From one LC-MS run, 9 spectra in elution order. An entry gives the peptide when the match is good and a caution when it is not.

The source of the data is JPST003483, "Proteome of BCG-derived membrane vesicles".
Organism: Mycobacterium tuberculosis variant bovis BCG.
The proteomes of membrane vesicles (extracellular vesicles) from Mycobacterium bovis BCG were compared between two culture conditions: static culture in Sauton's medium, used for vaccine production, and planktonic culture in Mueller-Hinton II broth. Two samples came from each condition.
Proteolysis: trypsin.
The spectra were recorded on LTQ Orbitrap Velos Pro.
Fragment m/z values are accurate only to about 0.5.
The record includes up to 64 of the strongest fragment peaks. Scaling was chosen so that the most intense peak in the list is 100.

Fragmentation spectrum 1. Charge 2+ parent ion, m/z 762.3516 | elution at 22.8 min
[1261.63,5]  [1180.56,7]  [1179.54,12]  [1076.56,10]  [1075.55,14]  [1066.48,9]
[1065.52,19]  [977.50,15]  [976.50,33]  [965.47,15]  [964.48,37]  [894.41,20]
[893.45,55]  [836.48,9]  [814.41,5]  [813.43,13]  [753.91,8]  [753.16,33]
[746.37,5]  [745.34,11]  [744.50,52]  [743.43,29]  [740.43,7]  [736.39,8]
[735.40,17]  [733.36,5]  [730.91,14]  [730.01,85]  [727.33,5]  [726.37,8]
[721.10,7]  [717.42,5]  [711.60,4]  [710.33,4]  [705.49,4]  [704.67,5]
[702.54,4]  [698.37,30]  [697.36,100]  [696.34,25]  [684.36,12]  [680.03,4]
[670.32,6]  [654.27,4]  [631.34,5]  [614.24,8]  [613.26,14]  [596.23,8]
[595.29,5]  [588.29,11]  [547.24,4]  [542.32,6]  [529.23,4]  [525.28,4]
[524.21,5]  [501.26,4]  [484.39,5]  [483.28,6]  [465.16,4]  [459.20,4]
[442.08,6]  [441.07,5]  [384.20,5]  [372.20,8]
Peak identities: 372.20 y4; 501.26 y5; 588.29 y6; 735.40 y7; 836.48 y8; 893.45 y9; 964.48 y10; 1065.52 y11; 1179.54 y12; 459.20 b5; 631.34 b7; 483.28 y5-18; 717.42 y7-18; 442.08 b5-17; 542.32 b6-18; 613.26 b7-18; 670.32 b8-18; 753.16 p-18^2; 736.39 y7 iso1; 894.41 y9 iso1; 965.47 y10 iso1; 1066.48 y11 iso1; 1180.56 y12 iso1
ID: TN(+0.98)GANTAGTFSEGPAK (probable, 85%); TNGAN(+0.98)TAGTFSEGPAK (outside chance, 10%)
Chemical formula: C63H98N18O26; Error: -0.9 ppm; Share of listed intensity explained: 35%; Source protein: Uncharacterized protein Rv2203 (Rv2203, P9WLI7); Species: Mycobacterium tuberculosis

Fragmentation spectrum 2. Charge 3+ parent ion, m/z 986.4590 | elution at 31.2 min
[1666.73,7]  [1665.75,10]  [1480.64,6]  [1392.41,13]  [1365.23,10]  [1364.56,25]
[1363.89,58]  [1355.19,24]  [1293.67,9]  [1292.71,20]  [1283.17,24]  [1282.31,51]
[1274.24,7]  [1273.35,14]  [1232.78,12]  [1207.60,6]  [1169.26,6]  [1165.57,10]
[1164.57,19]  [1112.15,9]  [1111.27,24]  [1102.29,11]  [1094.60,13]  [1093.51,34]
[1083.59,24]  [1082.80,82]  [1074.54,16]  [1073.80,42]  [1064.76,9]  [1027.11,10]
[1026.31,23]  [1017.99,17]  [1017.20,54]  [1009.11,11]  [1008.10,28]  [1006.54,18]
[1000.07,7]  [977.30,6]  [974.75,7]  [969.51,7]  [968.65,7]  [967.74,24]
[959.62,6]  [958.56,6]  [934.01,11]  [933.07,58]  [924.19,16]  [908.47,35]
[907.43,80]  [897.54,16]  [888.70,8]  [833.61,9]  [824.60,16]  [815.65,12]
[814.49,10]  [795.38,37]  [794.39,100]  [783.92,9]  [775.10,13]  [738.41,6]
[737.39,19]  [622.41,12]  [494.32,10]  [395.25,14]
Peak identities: 494.32 y4; 622.41 y5; 737.39 y6; 794.39 y7; 907.43 y8; 1006.54 y9; 1093.51 y10; 1164.57 y11; 1292.71 y12; 814.49 b7; 1207.60 b10; 783.92 b14^2; 1665.75 b15; 833.61 b15^2; 897.54 b16^2; 933.07 b17^2; 1026.31 b19^2; 1082.80 b20^2; 1111.27 b21^2; 1232.78 b23^2; 1363.89 b25^2; 1392.41 b26^2; 824.60 b15-18^2; 1017.20 b19-18^2; 1073.80 b20-18^2; 395.25 y3 or b3; 1282.31 y24^2 or b24^2; 738.41 y6 iso1; 795.38 y7 iso1; 908.47 y8 iso1; 1094.60 y10 iso1; 1165.57 y11 iso1; 1293.67 y12 iso1; 1666.73 b15 iso1
ID: (+57.02)-HVTQSGFYDDGSQSVQASVLGDQVYGR (outside chance, 25%); H(+57.02)VTQSGFYDDGSQSVQASVLGDQVYGR (outside chance, 15%); HVTQSGFYDD(+57.02)GSQSVQASVLGDQVYGR (outside chance, 5%)

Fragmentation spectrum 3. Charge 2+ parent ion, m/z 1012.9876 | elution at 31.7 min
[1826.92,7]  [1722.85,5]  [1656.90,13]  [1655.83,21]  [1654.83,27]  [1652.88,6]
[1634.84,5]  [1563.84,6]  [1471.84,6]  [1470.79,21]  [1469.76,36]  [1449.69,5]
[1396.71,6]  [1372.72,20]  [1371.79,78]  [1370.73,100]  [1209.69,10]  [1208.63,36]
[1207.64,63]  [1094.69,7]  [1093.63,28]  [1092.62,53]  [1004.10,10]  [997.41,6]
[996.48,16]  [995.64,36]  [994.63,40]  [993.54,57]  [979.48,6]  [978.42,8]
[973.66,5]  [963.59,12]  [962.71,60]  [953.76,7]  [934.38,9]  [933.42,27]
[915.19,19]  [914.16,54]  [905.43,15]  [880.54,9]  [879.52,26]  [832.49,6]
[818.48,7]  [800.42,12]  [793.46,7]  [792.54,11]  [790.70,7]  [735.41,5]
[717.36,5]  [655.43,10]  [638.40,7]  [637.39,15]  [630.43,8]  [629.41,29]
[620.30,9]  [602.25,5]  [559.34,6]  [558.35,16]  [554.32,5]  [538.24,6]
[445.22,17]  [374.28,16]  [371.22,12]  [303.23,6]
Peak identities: 303.23 y3; 374.28 y4; 445.22 y5; 558.35 y6; 629.41 y7; 792.54 y8; 879.52 y9; 993.54 y10; 1092.62 y11; 1207.64 y12; 1370.73 y13; 1469.76 y14; 735.41 y14^2; 1654.83 y16; 1826.92 y18; 914.16 y18^2; 962.71 y19^2; 371.22 b4; 655.43 b7; 818.48 b8; 933.42 b9; 1396.71 b13; 1722.85 b17; 538.24 b6-18; 637.39 b7-18; 800.42 b8-18; 1449.69 b14-18; 1563.84 b15-17; 1634.84 b16-17; 905.43 a9; 1004.10 p-18^2; 559.34 y6 iso1; 630.43 y7 iso1; 793.46 y8 iso1; 880.54 y9 iso1; 934.38 b9 iso1; 994.63 y10 iso1; 1093.63 y11 iso1; 1208.63 y12 iso1; 1371.79 y13 iso1; 1470.79 y14 iso1; 1655.83 y16 iso1
ID: TPGN(+0.98)GQVYDVNSYALAAAGR (probable, 95%)
Chemical formula: C87H133N25O31; Error: +0.4 ppm; Share of listed intensity explained: 82%; Source protein: Molybdopterin molybdenumtransferase 1 (moeA1, P9WJQ7); Species: Mycobacterium tuberculosis

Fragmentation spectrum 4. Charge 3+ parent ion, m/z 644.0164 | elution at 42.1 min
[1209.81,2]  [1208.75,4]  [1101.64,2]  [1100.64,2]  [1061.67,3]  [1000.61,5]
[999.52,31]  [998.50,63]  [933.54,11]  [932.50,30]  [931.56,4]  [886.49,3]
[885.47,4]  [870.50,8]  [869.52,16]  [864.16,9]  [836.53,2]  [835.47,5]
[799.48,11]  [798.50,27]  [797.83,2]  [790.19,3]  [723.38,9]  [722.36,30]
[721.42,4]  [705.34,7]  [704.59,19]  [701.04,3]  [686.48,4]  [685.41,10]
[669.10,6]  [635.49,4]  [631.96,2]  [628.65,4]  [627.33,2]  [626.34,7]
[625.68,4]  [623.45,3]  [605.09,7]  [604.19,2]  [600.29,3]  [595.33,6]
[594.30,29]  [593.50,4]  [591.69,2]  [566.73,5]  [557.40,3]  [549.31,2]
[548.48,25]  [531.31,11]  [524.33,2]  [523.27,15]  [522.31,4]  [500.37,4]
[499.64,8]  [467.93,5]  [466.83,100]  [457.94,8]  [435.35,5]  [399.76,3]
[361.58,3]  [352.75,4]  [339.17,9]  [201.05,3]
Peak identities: 523.27 y5; 594.30 y6; 722.36 y7; 835.47 y8; 932.50 y9; 466.83 y9^2; 1061.67 y10; 531.31 y10^2; 566.73 y11^2; 623.45 y12^2; 685.41 b6; 798.50 b7; 869.52 b8; 998.50 b9; 548.48 b10^2; 1208.75 b11; 704.59 b13^2; 864.16 b16^2; 705.34 y7-17; 524.33 y5 iso1; 595.33 y6 iso1; 686.48 b6 iso1; 723.38 y7 iso1; 799.48 b7 iso1; 836.53 y8 iso1; 870.50 b8 iso1; 933.54 y9 iso1; 999.52 b9 iso1; 1209.81 b11 iso1
ID: LPVFDLIAEPLQAN(+0.98)GFGK (probable, 85%)
Chemical formula: C91H140N20O26; Error: +1.3 ppm; Share of listed intensity explained: 78%; Source protein: Oligopeptide transport ATP-binding protein OppD (oppD, P9WQJ5); Species: Mycobacterium tuberculosis

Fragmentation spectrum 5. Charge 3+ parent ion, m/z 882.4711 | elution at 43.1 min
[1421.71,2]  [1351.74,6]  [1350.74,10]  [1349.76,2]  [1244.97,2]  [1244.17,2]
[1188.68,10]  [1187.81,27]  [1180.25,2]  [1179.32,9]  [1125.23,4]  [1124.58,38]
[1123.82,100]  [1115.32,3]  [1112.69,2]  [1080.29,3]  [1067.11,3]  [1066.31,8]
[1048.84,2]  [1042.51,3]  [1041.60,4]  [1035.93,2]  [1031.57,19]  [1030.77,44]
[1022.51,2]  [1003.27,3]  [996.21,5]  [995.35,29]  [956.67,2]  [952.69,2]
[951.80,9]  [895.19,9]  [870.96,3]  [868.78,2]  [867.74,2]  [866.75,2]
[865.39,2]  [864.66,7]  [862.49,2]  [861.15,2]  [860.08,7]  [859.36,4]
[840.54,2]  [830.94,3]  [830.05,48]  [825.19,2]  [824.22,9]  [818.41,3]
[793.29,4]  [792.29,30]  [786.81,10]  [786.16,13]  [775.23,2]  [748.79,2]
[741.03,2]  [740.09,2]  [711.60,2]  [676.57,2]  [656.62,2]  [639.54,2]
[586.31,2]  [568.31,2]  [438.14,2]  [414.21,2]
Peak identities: 859.36 y16^2; 895.19 y17^2; 951.80 y18^2; 995.35 y19^2; 1030.77 y20^2; 1066.31 y21^2; 1123.82 y22^2; 1187.81 y23^2; 792.29 y23^3; 830.05 y24^3; 586.31 b6; 568.31 b6-18; 786.16 y7 or y23-18^3; 824.22 y24-18^3 or y24-17^3
ID: SALQN(+0.98)AASIAGLFLTTEAVVADKPEK (favoured, 80%)

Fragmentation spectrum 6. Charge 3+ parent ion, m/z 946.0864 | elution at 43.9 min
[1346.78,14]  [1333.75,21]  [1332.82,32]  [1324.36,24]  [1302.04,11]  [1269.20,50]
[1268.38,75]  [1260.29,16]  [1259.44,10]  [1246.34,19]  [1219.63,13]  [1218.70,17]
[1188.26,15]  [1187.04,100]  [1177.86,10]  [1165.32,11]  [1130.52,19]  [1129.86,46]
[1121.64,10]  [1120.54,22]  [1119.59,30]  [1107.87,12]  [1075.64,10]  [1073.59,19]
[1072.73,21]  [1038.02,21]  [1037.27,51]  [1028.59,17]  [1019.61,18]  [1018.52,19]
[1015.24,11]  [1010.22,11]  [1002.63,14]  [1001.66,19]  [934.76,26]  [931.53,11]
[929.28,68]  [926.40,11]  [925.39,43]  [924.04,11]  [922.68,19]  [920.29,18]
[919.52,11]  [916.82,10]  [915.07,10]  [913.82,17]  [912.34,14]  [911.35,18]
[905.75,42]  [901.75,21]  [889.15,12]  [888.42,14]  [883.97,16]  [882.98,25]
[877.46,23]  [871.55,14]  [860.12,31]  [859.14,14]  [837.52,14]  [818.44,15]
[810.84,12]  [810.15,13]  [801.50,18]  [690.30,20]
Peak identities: 690.30 y6; 818.44 y7; 1018.52 y9; 1119.59 y10; 1218.70 y11; 1037.27 y19^2; 1072.73 y20^2; 1129.86 y21^2; 1268.38 y23^2; 1332.82 y24^2; 810.15 b15^2; 1010.22 b19^2; 1120.54 y10 iso1; 1219.63 y11 iso1
ID: ATEYNNAAEAFAAQLVTAEQSVEDLK and an iron(III) ion in place of three protons (+52.911 Da), position not fixed by the fragments (uncertain, 40%)

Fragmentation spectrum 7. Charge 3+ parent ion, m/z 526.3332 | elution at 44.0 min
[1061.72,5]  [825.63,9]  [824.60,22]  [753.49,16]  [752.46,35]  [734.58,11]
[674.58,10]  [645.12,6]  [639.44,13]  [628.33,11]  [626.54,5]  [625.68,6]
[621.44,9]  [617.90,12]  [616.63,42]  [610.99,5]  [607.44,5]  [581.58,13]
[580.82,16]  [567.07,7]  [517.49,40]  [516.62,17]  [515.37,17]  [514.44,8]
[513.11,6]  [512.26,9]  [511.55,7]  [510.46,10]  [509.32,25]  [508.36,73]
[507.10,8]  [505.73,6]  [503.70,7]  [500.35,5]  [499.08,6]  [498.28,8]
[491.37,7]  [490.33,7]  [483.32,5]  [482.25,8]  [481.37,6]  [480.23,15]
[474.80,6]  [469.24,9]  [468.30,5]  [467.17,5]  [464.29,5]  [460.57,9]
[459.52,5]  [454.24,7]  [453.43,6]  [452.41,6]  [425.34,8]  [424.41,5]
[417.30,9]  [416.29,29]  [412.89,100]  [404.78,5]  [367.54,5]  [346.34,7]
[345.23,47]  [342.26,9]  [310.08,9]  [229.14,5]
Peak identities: 345.23 y3; 416.29 y4; 515.37 y5; 628.33 y6; 824.60 y8; 412.89 y8^2; 469.24 y9^2; 617.90 y12^2; 674.58 y13^2; 229.14 b2; 342.26 b3; 639.44 b6; 752.46 b7; 425.34 b8^2; 474.80 b9^2; 1061.72 b10; 580.82 b11^2; 616.63 b12^2; 645.12 b13^2; 498.28 y5-17; 621.44 b6-18; 607.44 b12-18^2; 417.30 y4 iso1; 753.49 b7 iso1; 825.63 y8 iso1
ID: VELPLSIPVLVAGLR with an M+1 precursor (secure, 99%)
Chemical formula: C74H130N18O19; Share of listed intensity explained: 54%; Source protein: ABC transporter permease (yehY, A0A045I5E1); Species: Mycobacterium tuberculosis

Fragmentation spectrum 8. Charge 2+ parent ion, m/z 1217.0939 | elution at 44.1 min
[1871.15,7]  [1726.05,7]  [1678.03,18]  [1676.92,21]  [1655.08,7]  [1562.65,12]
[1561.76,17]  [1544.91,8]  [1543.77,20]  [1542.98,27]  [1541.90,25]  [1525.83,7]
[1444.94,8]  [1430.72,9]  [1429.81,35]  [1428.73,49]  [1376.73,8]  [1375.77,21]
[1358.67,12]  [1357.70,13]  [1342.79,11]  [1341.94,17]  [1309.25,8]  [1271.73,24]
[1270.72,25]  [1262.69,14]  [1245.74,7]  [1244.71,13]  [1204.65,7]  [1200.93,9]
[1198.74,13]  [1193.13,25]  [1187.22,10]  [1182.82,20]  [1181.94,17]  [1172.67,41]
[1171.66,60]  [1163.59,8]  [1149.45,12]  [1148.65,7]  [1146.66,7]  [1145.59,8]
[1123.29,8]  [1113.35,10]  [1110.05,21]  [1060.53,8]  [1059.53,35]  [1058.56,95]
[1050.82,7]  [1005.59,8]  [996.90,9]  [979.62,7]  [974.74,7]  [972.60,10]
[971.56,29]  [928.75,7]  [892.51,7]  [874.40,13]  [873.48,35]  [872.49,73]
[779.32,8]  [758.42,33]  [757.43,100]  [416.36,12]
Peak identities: 416.36 y4; 757.43 y7; 872.49 y8; 971.56 y9; 1058.56 y10; 1171.66 y11; 1270.72 y12; 1341.94 y13; 1428.73 y14; 1541.90 y15; 1655.08 y16; 1726.05 y17; 1050.82 y21^2; 779.32 b8; 892.51 b9; 1005.59 b10; 1163.59 b12; 1262.69 b13; 1375.77 b14; 1561.76 b16; 1676.92 b17; 1145.59 b12-18; 1244.71 b13-18; 1357.70 b14-18; 1444.94 b15-18; 758.42 y7 iso1; 873.48 y8 iso1; 972.60 y9 iso1; 1059.53 y10 iso1; 1172.67 y11 iso1; 1271.73 y12 iso1; 1342.79 y13 iso1; 1376.73 b14 iso1; 1429.81 y14 iso1; 1542.98 y15 iso1; 1562.65 b16 iso1; 1678.03 b17 iso1
ID: FADDN(+0.98)GSALLSAVLSVDPEDLGAR (probable, 90%)
Chemical formula: C104H165N27O40; Error: +1.0 ppm; Share of listed intensity explained: 76%; Source protein: Heme uptake protein MmpL11 (mmpL11, P9WJT9); Species: Mycobacterium tuberculosis

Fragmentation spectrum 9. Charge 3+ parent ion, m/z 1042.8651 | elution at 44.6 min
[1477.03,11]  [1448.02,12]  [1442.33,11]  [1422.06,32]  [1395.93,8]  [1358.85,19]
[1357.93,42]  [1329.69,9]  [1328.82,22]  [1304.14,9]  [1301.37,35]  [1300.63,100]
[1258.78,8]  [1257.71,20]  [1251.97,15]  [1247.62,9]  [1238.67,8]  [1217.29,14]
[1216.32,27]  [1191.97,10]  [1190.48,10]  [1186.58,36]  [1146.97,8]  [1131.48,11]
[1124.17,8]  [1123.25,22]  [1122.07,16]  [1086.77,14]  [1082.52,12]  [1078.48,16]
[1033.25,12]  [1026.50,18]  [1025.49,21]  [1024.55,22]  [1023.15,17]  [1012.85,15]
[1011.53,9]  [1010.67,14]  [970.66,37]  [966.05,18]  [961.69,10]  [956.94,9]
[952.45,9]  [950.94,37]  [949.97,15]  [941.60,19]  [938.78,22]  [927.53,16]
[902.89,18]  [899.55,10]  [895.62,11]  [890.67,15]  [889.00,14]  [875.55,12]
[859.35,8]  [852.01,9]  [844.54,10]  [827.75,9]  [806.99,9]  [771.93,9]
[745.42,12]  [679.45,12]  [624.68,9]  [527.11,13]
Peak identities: 745.42 y7; 844.54 y8; 1186.58 y12; 1257.71 y13; 1328.82 y14; 956.94 y20^2; 1123.25 y23^2; 1216.32 y25^2; 1251.97 y26^2; 1300.63 y27^2; 1357.93 y28^2; 1422.06 y30^2; 527.11 b6; 952.45 b11; 899.55 b19^2; 970.66 b21^2; 1247.62 b27^2; 1304.14 b28^2; 1448.02 b31^2; 890.67 b19-18^2; 961.69 b21-18^2; 1238.67 b27-18^2; 1258.78 y13 iso1; 1329.69 y14 iso1
ID: GPEGADPASVAFDAVDKGIAAGADVVLIDTAGR with an M+1 precursor (secure, 99%)
Chemical formula: C135H217N37O48; Share of listed intensity explained: 46%; Source protein: Signal recognition particle receptor FtsY (ftsY, P9WGD9); Species: Mycobacterium tuberculosis